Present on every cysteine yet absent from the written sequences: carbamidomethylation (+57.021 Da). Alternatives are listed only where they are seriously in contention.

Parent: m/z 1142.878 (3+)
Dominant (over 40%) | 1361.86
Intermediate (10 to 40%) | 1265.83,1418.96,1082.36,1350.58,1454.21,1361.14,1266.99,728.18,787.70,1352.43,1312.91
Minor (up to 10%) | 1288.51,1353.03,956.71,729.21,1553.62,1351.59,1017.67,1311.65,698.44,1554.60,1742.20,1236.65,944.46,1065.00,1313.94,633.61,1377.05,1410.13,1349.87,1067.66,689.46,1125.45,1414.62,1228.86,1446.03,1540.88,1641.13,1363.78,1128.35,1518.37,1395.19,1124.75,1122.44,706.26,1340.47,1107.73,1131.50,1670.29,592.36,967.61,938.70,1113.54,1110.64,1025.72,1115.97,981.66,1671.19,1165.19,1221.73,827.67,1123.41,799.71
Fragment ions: none
Top candidate: no peptide assigned
Neutral mass: 3425.612 Da

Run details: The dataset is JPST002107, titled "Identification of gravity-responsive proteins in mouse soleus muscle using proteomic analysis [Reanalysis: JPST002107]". Organism of origin: Mus musculus. Experimental condition: strain: C57BL/6J; material: soleus muscle; treatment: hypergravity. enzyme=trypsin. Note that the instrument was LTQ Orbitrap Elite. Fragment tolerance: 0.5 m/z.